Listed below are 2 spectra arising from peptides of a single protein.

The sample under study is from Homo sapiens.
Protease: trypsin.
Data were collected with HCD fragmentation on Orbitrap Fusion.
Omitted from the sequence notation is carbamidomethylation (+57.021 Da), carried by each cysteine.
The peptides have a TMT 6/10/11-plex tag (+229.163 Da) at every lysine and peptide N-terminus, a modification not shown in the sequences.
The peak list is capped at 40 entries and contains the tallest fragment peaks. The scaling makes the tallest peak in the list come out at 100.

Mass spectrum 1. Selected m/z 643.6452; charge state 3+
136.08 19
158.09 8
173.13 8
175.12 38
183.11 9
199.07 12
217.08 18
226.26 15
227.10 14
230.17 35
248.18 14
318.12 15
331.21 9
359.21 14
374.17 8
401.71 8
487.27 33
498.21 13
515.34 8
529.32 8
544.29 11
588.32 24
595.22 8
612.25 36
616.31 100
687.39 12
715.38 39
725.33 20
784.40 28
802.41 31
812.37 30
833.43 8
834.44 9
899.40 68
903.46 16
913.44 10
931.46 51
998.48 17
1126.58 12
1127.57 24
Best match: EQEVSEVSSLNYCR, high, 99%
Ion assignments: Y immonium at 136.08 | y1-NH3+ at 158.09 | y1+ at 175.12 | int(SE-H2O) at 199.07 | int(SE) at 217.08 | cleaved tag at 230.17 | y2-NH3+ at 318.12 | a1+ at 331.21 | b1+ at 359.21 | b2+ at 487.27 | y3+ at 498.21 | a3+ at 588.32 | y4-NH3+ at 595.22 | y4+ at 612.25 | b3+ at 616.31 | a4+ at 687.39 | b4+ at 715.38 | y5+ at 725.33 | b5-H2O+ at 784.40 | b5+ at 802.41 | y6+ at 812.37 | y7+ at 899.40 | a6+ at 903.46 | b6-H2O+ at 913.44 | b6+ at 931.46 | y8+ at 998.48

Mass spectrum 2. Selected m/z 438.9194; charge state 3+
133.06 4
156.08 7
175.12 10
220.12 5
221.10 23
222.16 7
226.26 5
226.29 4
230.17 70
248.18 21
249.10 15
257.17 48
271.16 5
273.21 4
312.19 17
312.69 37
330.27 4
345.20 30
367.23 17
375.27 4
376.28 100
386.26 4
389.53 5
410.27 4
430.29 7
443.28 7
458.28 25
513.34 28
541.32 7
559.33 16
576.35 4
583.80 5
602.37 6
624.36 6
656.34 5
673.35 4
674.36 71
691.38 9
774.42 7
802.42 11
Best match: DLTDQHK, high, 99%
Ion assignments: cleaved tag at 230.17 | y2++ at 257.17 | y3-NH3++ at 312.69 | b1+ at 345.20 | y1+ at 376.28 | a2+ at 430.29 | b2+ at 458.28 | y2+ at 513.34 | b3-H2O+ at 541.32 | b3+ at 559.33 | y3-NH3+ at 624.36 | b4-H2O+ at 656.34 | b4+ at 674.36 | a5+ at 774.42 | b5+ at 802.42

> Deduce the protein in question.
Zinc finger protein Rlf (RLF, Q13129).